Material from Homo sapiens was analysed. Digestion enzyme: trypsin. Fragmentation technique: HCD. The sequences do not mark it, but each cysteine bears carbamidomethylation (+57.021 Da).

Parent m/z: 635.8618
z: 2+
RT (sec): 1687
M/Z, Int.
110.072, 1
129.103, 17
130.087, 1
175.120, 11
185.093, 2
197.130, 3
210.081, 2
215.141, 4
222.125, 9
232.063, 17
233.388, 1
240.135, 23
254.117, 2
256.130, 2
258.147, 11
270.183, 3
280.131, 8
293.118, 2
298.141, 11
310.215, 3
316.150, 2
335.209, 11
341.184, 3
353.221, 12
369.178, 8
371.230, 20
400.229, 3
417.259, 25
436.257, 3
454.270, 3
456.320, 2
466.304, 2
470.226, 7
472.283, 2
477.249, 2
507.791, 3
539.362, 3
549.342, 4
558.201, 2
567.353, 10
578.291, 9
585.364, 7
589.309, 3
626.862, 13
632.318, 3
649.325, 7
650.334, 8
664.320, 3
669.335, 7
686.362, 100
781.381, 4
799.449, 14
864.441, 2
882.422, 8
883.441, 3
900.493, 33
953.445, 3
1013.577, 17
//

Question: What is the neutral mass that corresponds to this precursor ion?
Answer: Neutral mass: 1269.709 Da; formula: (m/z − 1.00728) × 2.

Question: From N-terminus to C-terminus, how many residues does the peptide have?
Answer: 11 residues in total.

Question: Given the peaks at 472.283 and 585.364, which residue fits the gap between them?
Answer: Observed 113.081, residue mass 113.084, matched to leucine or isoleucine (L/I).

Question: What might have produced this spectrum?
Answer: Q(deam)KLTLPGDKNR (very strong, 99%)

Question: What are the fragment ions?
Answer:
y1: 175.120
LT-H2O internal: 197.130
LT internal: 215.141
b2-H2O: 240.135
b2: 258.147
b3-H2O: 353.221
b3: 371.230
y7²⁺: 400.229
y3: 417.259
b4-H2O: 454.270
KLTL internal: 456.320
b4: 472.283
b5-H2O: 567.353
b5: 585.364
y5: 589.309
parent-H2O²⁺: 626.862
y6-NH3: 669.335
y6: 686.362
y7: 799.449
y8: 900.493
y9: 1013.577

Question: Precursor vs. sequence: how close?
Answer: The calculated m/z equals 635.8593; accordingly, the error equals +3.9 ppm.

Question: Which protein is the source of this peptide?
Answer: Zinc finger C3H1 domain-containing protein (ZFC3H1, O60293), residues 306 to 316.

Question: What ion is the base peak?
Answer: Peak m/z 686.362 -> y6: the last 6 residues (PGDKNR), charge 1+.